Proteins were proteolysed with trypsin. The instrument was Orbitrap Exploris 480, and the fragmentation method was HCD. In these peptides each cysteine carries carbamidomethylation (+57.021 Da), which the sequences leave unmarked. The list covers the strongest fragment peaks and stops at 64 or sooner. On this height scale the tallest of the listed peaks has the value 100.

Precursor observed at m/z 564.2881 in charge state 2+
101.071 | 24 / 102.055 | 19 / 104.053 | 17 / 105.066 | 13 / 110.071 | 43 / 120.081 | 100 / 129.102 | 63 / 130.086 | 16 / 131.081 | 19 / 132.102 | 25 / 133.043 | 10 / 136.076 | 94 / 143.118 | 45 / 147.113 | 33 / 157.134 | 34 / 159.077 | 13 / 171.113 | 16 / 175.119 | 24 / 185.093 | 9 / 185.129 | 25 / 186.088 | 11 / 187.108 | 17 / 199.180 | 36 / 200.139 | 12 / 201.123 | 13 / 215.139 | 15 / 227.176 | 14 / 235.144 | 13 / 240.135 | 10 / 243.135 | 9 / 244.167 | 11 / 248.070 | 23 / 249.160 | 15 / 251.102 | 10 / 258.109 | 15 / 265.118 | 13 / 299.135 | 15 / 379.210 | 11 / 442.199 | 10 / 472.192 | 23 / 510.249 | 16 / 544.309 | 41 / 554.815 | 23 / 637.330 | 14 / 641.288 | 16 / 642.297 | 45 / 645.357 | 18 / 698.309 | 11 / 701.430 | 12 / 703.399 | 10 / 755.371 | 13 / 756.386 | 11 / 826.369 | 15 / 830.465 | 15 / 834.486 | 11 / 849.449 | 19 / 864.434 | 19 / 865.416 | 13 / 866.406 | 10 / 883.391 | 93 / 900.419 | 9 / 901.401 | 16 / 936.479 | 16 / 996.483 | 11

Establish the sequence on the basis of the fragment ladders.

The precursor ion at m/z 564.2881 carries charge 2+, so its neutral mass is 1126.562 Da.

In the b series, reading runs from the N-terminus and begins at a proton (1.007):
b2 171.113: +170.106 = a gap that could be A + V, or G + L/I
b4 379.210: +208.097 = a gap that could be A + H
b5 510.249: +131.039 = M
b6 641.288: +131.039 = M
b7 698.309: +57.021 = G
b8 826.369: +128.060 = Q
b9 883.391: +57.022 = G
b10 996.483: +113.092 = L/I
From the last b ion to the whole peptide (MH+ - H2O): 113.08 = L/I

Reading, N- to C-terminus: [170.106 Da][208.097 Da]MMGQGLL (unresolved stretches are given as masses). I and L are not distinguished.

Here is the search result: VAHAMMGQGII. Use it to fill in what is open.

170.106 = VA (calculated 170.106)
208.097 = HA (calculated 208.096)
Whole peptide: calculated 1126.563 Da, measured 1126.562.

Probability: 0.99
Annotated peaks: 883.39 (b(9)) | 143.12 (a(2)) | 110.07 (imm H) | 132.10 (y(1)) | 101.07 (imm Q) | 104.05 (imm M) | 171.11 (b(2)) | 510.25 (b(5)) | 641.29 (b(6)) | 826.37 (b(8)) | 227.18 (y(2)-18) | 379.21 (b(4)) | 996.48 (b(10)) | 698.31 (b(7)) | 442.20 (b(9)^2)